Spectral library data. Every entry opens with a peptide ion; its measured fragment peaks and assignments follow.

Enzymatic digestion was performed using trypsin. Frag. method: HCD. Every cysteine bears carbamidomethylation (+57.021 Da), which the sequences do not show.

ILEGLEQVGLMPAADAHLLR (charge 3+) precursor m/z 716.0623
169.0970 ; intensité 0.03 [int PA]
171.1126 ; intensité 0.02 [int GL]
175.1187 ; intensité 0.04 [y1]
178.3148 ; intensité 0.09
178.3215 ; intensité 0.10
187.0710 ; intensité 0.02 [int EG]
199.1802 ; intensité 0.20 [a2]
215.1387 ; intensité 0.03 [int LE-CO]
227.1751 ; intensité 0.13 [b2]
240.0977 ; intensité 0.03 [int EQ-H2O]
243.1337 ; intensité 0.06 [int LE]
258.1081 ; intensité 0.03 [int EQ]
270.1809 ; intensité 0.04 [int VGL]
288.2028 ; intensité 0.02 [y2]
300.1551 ; intensité 0.07 [int LEG]
353.2177 ; intensité 0.02
356.2179 ; intensité 0.02 [b3]
358.1605 ; intensité 0.02
381.2130 ; intensité 0.03
385.2441 ; intensité 0.03 [a4]
396.1874 ; intensité 0.03
401.2869 ; intensité 0.02 [y3]
411.1874 ; intensité 0.03
413.2395 ; intensité 0.06 [b4]
428.2136 ; intensité 0.03 [int GLEQ]
433.7455 ; intensité 0.02 [y8^2+]
482.2720 ; intensité 0.30 [y9^2+]
498.3284 ; intensité 0.03 [a5]
509.2714 ; intensité 0.02
526.3231 ; intensité 0.02 [b5]
527.2819 ; intensité 0.04
538.3452 ; intensité 0.03 [y4]
542.2815 ; intensité 0.02
547.7921 ; intensité 0.09 [y10^2+]
557.2554 ; intensité 0.02
609.3826 ; intensité 0.11 [y5]
632.8450 ; intensité 0.03 [y12^2+]
633.3461 ; intensité 0.03 [y12^2+ isotope]
650.0181 ; intensité 0.02
655.3653 ; intensité 0.02 [b6]
656.3245 ; intensité 0.02
677.3978 ; intensité 0.03
697.3868 ; intensité 0.02
724.4089 ; intensité 0.07 [y6]
737.4030 ; intensité 0.02 [y14-H2O^2+]
737.9011 ; intensité 0.03 [y14-NH3^2+]
769.4080 ; intensité 0.02
783.4241 ; intensité 0.04 [b7]
791.9684 ; intensité 0.02
795.4463 ; intensité 0.11 [y7]
826.4291 ; intensité 0.04
833.4872 ; intensité 0.10
866.4833 ; intensité 0.09 [y8]
882.4919 ; intensité 0.03 [b8]
939.5136 ; intensité 0.10 [b9]
946.5715 ; intensité 0.03
961.0049 ; intensité 0.02
963.5355 ; intensité 1.00 [y9]
1052.5968 ; intensité 0.03 [b10]
1094.5754 ; intensité 0.17 [y10]
1190.6388 ; intensité 0.06 [y11-NH3]
1207.6584 ; intensité 0.04 [y11]
1264.6802 ; intensité 0.22 [y12]
1363.7467 ; intensité 0.05 [y13]
Assignment confidence: 99%

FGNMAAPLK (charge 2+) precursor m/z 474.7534
101.0708 ; intensité 0.11
110.0711 ; intensité 0.41
120.0806 ; intensité 0.83 [Imm-F]
129.1020 ; intensité 0.48 [y1-H2O]
130.0860 ; intensité 0.30 [y1-NH3]
131.0449 ; intensité 0.20
133.0605 ; intensité 0.11
136.0754 ; intensité 0.11
143.1176 ; intensité 0.15
147.1125 ; intensité 0.32 [y1]
157.0968 ; intensité 0.39
157.1332 ; intensité 0.13
159.0397 ; intensité 0.22
171.1125 ; intensité 0.13
175.1073 ; intensité 0.34
175.1186 ; intensité 0.50
177.1019 ; intensité 0.12 [a2]
178.3148 ; intensité 0.20
178.3214 ; intensité 0.22
185.0917 ; intensité 0.32
187.1074 ; intensité 0.31
187.1438 ; intensité 0.13
201.1230 ; intensité 0.14
203.1022 ; intensité 0.25
205.0966 ; intensité 0.10 [b2]
211.1438 ; intensité 0.18
213.0866 ; intensité 0.12
215.1387 ; intensité 0.13
218.1496 ; intensité 0.13
219.1334 ; intensité 0.30
229.1178 ; intensité 0.14
229.1291 ; intensité 0.12
246.1557 ; intensité 0.46
256.1652 ; intensité 0.27
298.1758 ; intensité 0.17
304.1768 ; intensité 0.10
318.2020 ; intensité 0.11
319.1396 ; intensité 0.12 [b3]
319.1971 ; intensité 0.34
322.1870 ; intensité 0.53
343.1970 ; intensité 0.11
357.2492 ; intensité 0.47 [y3]
359.2396 ; intensité 0.19
377.7263 ; intensité 0.14
416.2612 ; intensité 1.00
428.2862 ; intensité 0.21 [y4]
432.2812 ; intensité 0.31
460.2874 ; intensité 0.27
499.3236 ; intensité 0.20 [y5]
527.2926 ; intensité 0.32
531.3244 ; intensité 0.40
534.2666 ; intensité 0.23
544.3194 ; intensité 0.15
545.3652 ; intensité 0.11
589.3297 ; intensité 0.17
602.3867 ; intensité 0.60
632.3718 ; intensité 0.97
647.3508 ; intensité 0.18
703.4339 ; intensité 0.19
745.4559 ; intensité 0.78
762.3780 ; intensité 0.16
784.4023 ; intensité 0.10 [y8-NH3]
790.4658 ; intensité 0.24
801.4282 ; intensité 0.29 [y8]
Assignment confidence: 99%

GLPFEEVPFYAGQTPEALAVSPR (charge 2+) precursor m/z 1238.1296
175.1186 ; intensité 0.01 [y1]
178.3167 ; intensité 0.17
178.3232 ; intensité 0.03
189.3154 ; intensité 0.03
189.4270 ; intensité 0.03
217.1330 ; intensité 0.07 [int PF-CO]
245.1278 ; intensité 0.08 [int PF]
268.1650 ; intensité 0.02 [b3]
272.1712 ; intensité 0.04 [y2]
358.1602 ; intensité 0.03 [int EEV]
359.2030 ; intensité 0.07 [y3]
374.1703 ; intensité 0.16 [int PFE]
391.1978 ; intensité 0.01
408.1913 ; intensité 0.02 [int PFY]
415.2328 ; intensité 0.01 [b4]
431.1922 ; intensité 0.01
458.2715 ; intensité 0.03 [y4]
475.2195 ; intensité 0.01
479.2294 ; intensité 0.02 [int PFYA]
485.2029 ; intensité 0.01
503.2129 ; intensité 0.26 [int PFEE]
516.2806 ; intensité 0.02 [a5]
520.2397 ; intensité 0.02
529.3080 ; intensité 0.06 [y5]
544.2757 ; intensité 0.04 [b5]
574.2863 ; intensité 0.05
602.2812 ; intensité 0.14 [int PFEEV]
631.3076 ; intensité 0.02
641.2919 ; intensité 0.02
642.3926 ; intensité 0.02 [y6]
643.3430 ; intensité 0.01
645.3234 ; intensité 0.04 [a6]
655.3074 ; intensité 0.01 [b6-H2O]
659.3027 ; intensité 0.09
673.3180 ; intensité 0.11 [b6]
713.4297 ; intensité 0.03 [y7]
744.3915 ; intensité 0.14 [a7]
747.3422 ; intensité 0.02
754.3757 ; intensité 0.02 [b7-H2O]
765.3556 ; intensité 0.02
772.3867 ; intensité 0.10 [b7]
852.4407 ; intensité 0.03 [y16^2+]
852.9415 ; intensité 0.05 [y16^2+ isotope]
902.4772 ; intensité 0.02
939.5245 ; intensité 0.14 [y9]
1040.5718 ; intensité 0.08 [y10]
1080.5002 ; intensité 0.02
1153.5758 ; intensité 0.02
1168.6276 ; intensité 0.03 [y11]
1175.5740 ; intensité 0.02
1179.5707 ; intensité 0.02 [b10]
1195.5809 ; intensité 0.02
1221.5619 ; intensité 0.02
1225.6511 ; intensité 0.18 [y12]
1296.6886 ; intensité 0.18 [y13]
1459.7500 ; intensité 0.08 [y14]
1606.8151 ; intensité 0.03 [y15]
1660.8369 ; intensité 0.01
1685.8468 ; intensité 0.01 [y16-H2O]
1686.8612 ; intensité 0.02 [y16-H2O isotope]
1703.8705 ; intensité 1.00 [y16]
1704.0562 ; intensité 0.01
1802.9360 ; intensité 0.06 [y17]
1931.9772 ; intensité 0.03 [y18]
Assignment confidence: 99%

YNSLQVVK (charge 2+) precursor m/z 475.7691
101.0708 ; intensité 0.03 [Imm-Q]
110.0711 ; intensité 0.02
119.0491 ; intensité 0.02
120.0806 ; intensité 0.02
128.1069 ; intensité 0.02
129.1021 ; intensité 0.08 [y1-H2O]
130.0861 ; intensité 0.07 [y1-NH3]
136.0756 ; intensité 1.00 [Imm-Y]
147.0439 ; intensité 0.04
147.1126 ; intensité 0.12 [y1]
173.1283 ; intensité 0.08 [int SL-CO]
175.1187 ; intensité 0.03
178.3137 ; intensité 0.02
178.3202 ; intensité 0.11
181.0970 ; intensité 0.03
183.1124 ; intensité 0.02 [int SL-H2O]
187.1439 ; intensité 0.03
191.0813 ; intensité 0.03
200.1391 ; intensité 0.03 [int QV-CO]
201.1231 ; intensité 0.09 [int SL]
223.1550 ; intensité 0.02
228.1341 ; intensité 0.04 [int QV]
233.0919 ; intensité 0.18
234.1230 ; intensité 0.02
235.1077 ; intensité 0.02
242.1497 ; intensité 0.03 [int LQ]
246.1811 ; intensité 0.12 [y2]
250.1183 ; intensité 0.05 [a2]
251.1501 ; intensité 0.03
261.0868 ; intensité 0.09 [b2-NH3]
274.1870 ; intensité 0.02
278.1133 ; intensité 0.13 [b2]
315.1663 ; intensité 0.02 [int NSL]
327.2026 ; intensité 0.02 [int QVV]
329.1817 ; intensité 0.13 [int SLQ]
335.1920 ; intensité 0.03
341.2181 ; intensité 0.02 [int LQV]
345.2494 ; intensité 0.09 [y3]
347.1352 ; intensité 0.03 [b3-H2O]
348.1183 ; intensité 0.02 [b3-NH3]
365.1451 ; intensité 0.03 [b3]
419.7483 ; intensité 0.03
426.1981 ; intensité 0.02
428.2502 ; intensité 0.11 [int SLQV]
433.2081 ; intensité 0.07
443.2246 ; intensité 0.04 [int NSLQ]
455.2972 ; intensité 0.04 [y4-H2O]
456.2811 ; intensité 0.04 [y4-NH3]
473.3081 ; intensité 0.10 [y4]
497.2711 ; intensité 0.02
525.2663 ; intensité 0.03
542.2934 ; intensité 0.04
549.2877 ; intensité 0.02
586.3915 ; intensité 0.07 [y5]
588.3467 ; intensité 0.03
636.3195 ; intensité 0.10
673.4238 ; intensité 0.41 [y6]
701.4293 ; intensité 0.05
722.3934 ; intensité 0.03
749.4034 ; intensité 0.08
769.4565 ; intensité 0.04 [y7-H2O]
770.4409 ; intensité 0.15 [y7-NH3]
787.4665 ; intensité 0.29 [y7]
850.4507 ; intensité 0.05
Assignment confidence: 99%

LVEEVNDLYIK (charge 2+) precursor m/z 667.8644
129.1022 ; intensité 0.05 [y1-H2O]
130.0862 ; intensité 0.04 [y1-NH3]
136.0756 ; intensité 0.05 [Imm-Y]
143.1178 ; intensité 0.16
147.1127 ; intensité 0.11 [y1]
171.1127 ; intensité 0.21
171.1491 ; intensité 0.08
175.1188 ; intensité 0.09
178.3213 ; intensité 0.03
185.1647 ; intensité 1.00 [a2]
199.1439 ; intensité 0.08
201.1232 ; intensité 0.12 [int VE-CO]
213.1596 ; intensité 0.39 [b2]
229.1182 ; intensité 0.08 [int VE]
235.1441 ; intensité 0.04
239.1752 ; intensité 0.04
240.1341 ; intensité 0.04
258.1447 ; intensité 0.05
259.0923 ; intensité 0.07 [int EE]
260.1966 ; intensité 0.07 [y2]
284.1967 ; intensité 0.06
297.1555 ; intensité 0.05
315.1661 ; intensité 0.04
329.1818 ; intensité 0.04
342.2022 ; intensité 0.07 [b3]
343.1611 ; intensité 0.07 [int EVN]
358.1607 ; intensité 0.07 [int VEE]
359.0284 ; intensité 0.05
371.2286 ; intensité 0.04
410.2398 ; intensité 0.03
423.2601 ; intensité 0.17 [y3]
428.2503 ; intensité 0.06
462.2310 ; intensité 0.08
471.2448 ; intensité 0.06 [b4]
506.2243 ; intensité 0.06 [int NDLY]
536.3439 ; intensité 0.12 [y4]
569.2198 ; intensité 0.07
591.2730 ; intensité 0.09
651.3708 ; intensité 0.09 [y5]
682.3038 ; intensité 0.05
700.3144 ; intensité 0.04
731.3673 ; intensité 0.04
738.3408 ; intensité 0.13
765.4136 ; intensité 0.31 [y6]
795.3625 ; intensité 0.62
795.4218 ; intensité 0.06
863.3766 ; intensité 0.06
864.4814 ; intensité 0.27 [y7]
880.4401 ; intensité 0.06
896.4712 ; intensité 0.14
908.4459 ; intensité 0.14
920.4460 ; intensité 0.04
965.4675 ; intensité 0.41
993.5240 ; intensité 0.33 [y8]
1007.5035 ; intensité 0.04
1024.5289 ; intensité 0.07
1034.4883 ; intensité 0.06
1052.4993 ; intensité 0.82
1072.5612 ; intensité 0.06
1104.5552 ; intensité 0.11 [y9-H2O]
1122.5658 ; intensité 0.94 [y9]
1137.6125 ; intensité 0.11
1165.5828 ; intensité 0.29
1221.6333 ; intensité 0.10 [y10]
Assignment confidence: 99%

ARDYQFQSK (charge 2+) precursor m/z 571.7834
120.0807 ; intensité 0.29 [Imm-F]
129.1021 ; intensité 0.39 [y1-H2O]
130.0862 ; intensité 0.17 [y1-NH3]
147.1127 ; intensité 0.30 [y1]
165.1021 ; intensité 0.07
169.1333 ; intensité 0.04
178.3201 ; intensité 0.12
197.1282 ; intensité 0.04
198.1235 ; intensité 0.04
211.1187 ; intensité 0.12 [b2-NH3]
216.1340 ; intensité 0.20 [y2-H2O]
228.1452 ; intensité 0.06 [b2]
229.0929 ; intensité 0.05
234.1447 ; intensité 0.73 [y2]
246.1560 ; intensité 0.06
276.1340 ; intensité 0.10 [int QF]
300.1553 ; intensité 0.07
303.6531 ; intensité 0.04
317.6507 ; intensité 0.13 [b5^2+]
326.1457 ; intensité 0.16 [b3-NH3]
327.1662 ; intensité 0.03
343.1724 ; intensité 0.15 [b3]
343.2339 ; intensité 0.31
344.1926 ; intensité 0.13 [y3-H2O]
345.1767 ; intensité 0.21 [y3-NH3]
362.2032 ; intensité 0.11 [y3]
368.6740 ; intensité 0.15
377.1874 ; intensité 0.07
391.1850 ; intensité 0.10 [b6^2+]
397.2194 ; intensité 0.07
399.6982 ; intensité 0.08
407.1560 ; intensité 0.03 [int DYQ]
457.2772 ; intensité 0.06
498.7298 ; intensité 0.05 [b8^2+]
506.2356 ; intensité 0.13 [b4]
509.2717 ; intensité 0.16 [y4]
523.2621 ; intensité 0.08
527.7509 ; intensité 0.03 [y8-NH3^2+]
528.3137 ; intensité 0.28
554.2642 ; intensité 0.10
554.2930 ; intensité 0.06
562.7771 ; intensité 0.27 [p-H2O^2+]
563.2706 ; intensité 0.37 [p-NH3^2+]
606.2993 ; intensité 0.11 [a5]
617.2668 ; intensité 0.04 [b5-NH3]
634.2938 ; intensité 0.92 [b5]
637.3295 ; intensité 0.04 [y5]
753.3671 ; intensité 0.47 [a6]
764.3355 ; intensité 0.07 [b6-NH3]
781.3622 ; intensité 0.84 [b6]
798.3887 ; intensité 0.19
800.3932 ; intensité 0.09 [y6]
881.4256 ; intensité 0.32 [a7]
892.3940 ; intensité 0.04 [b7-NH3]
909.4207 ; intensité 1.00 [b7]
915.4196 ; intensité 0.14 [y7]
916.5081 ; intensité 0.04
951.4310 ; intensité 0.03
966.4427 ; intensité 0.04
968.4576 ; intensité 0.21 [a8]
978.4413 ; intensité 0.09 [b8-H2O]
996.4521 ; intensité 0.35 [b8]
1013.4788 ; intensité 0.04
1014.4640 ; intensité 0.15
Assignment confidence: 99%